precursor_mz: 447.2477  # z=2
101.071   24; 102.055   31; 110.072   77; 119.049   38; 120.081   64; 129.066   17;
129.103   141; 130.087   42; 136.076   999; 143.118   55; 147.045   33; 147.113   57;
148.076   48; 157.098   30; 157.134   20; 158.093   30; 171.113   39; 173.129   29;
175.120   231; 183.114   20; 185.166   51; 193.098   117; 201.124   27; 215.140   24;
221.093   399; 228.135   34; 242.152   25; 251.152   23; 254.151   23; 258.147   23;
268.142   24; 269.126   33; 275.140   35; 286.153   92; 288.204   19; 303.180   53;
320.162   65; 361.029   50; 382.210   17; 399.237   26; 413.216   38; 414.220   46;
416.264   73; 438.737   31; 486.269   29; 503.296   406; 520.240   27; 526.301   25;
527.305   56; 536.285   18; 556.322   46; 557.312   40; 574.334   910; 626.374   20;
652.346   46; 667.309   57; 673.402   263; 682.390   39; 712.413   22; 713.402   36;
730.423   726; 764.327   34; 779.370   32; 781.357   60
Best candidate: YGVASLQR
Estimated confidence: high, 99%
PTMs: none | Formula: C39H64N12O12 | Calculated monoisotopic mass: 892.4767 Da | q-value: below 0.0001 | Protein match: BTB/POZ domain-containing protein 17 (BTBD17, A0A6J2AZJ1) | Protein positions: 145-152 | Measured neutral mass: 892.481 Da | Stretches of unproven order: none
Peak identities:
101.071   24 (immonium Q); 102.055   31 (unknown); 110.072   77 (unknown); 119.049   38 (unknown); 120.081   64 (unknown); 129.066   17 (unknown);
129.103   141 (internal GV-CO); 130.087   42 (unknown); 136.076   999 (immonium Y); 143.118   55 (internal VA-CO); 147.045   33 (unknown); 147.113   57 (unknown);
148.076   48 (unknown); 157.098   30 (internal GV); 157.134   20 (unknown); 158.093   30 (y1-NH3); 171.113   39 (internal VA); 173.129   29 (internal SL-CO);
175.120   231 (y1); 183.114   20 (internal SL-H2O); 185.166   51 (unknown); 193.098   117 (a2); 201.124   27 (internal SL); 215.140   24 (unknown);
221.093   399 (b2); 228.135   34 (internal GVA); 242.152   25 (internal LQ); 251.152   23 (unknown); 254.151   23 (unknown); 258.147   23 (internal VAS);
268.142   24 (unknown); 269.126   33 (unknown); 275.140   35 (unknown); 286.153   92 (y2-NH3); 288.204   19 (unknown); 303.180   53 (y2);
320.162   65 (b3); 361.029   50 (unknown); 382.210   17 (unknown); 399.237   26 (y3-NH3); 413.216   38 (unknown); 414.220   46 (unknown);
416.264   73 (y3); 438.737   31 (p-NH3++); 486.269   29 (y4-NH3); 503.296   406 (y4); 520.240   27 (unknown); 526.301   25 (unknown);
527.305   56 (unknown); 536.285   18 (unknown); 556.322   46 (y5-H2O); 557.312   40 (y5-NH3); 574.334   910 (y5); 626.374   20 (unknown);
652.346   46 (unknown); 667.309   57 (unknown); 673.402   263 (y6); 682.390   39 (unknown); 712.413   22 (y7-H2O); 713.402   36 (y7-NH3);
730.423   726 (y7); 764.327   34 (unknown); 779.370   32 (unknown); 781.357   60 (unknown)

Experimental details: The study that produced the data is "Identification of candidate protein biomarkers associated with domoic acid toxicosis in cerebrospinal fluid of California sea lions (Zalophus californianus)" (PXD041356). The sample was prepared from Zalophus californianus. Experimental condition: material: cerebrospinal fluid; setting: stranded animals in rehabilitation, collected post-mortem. For digestion, trypsin was used. Instrument used: Orbitrap Fusion Lumos.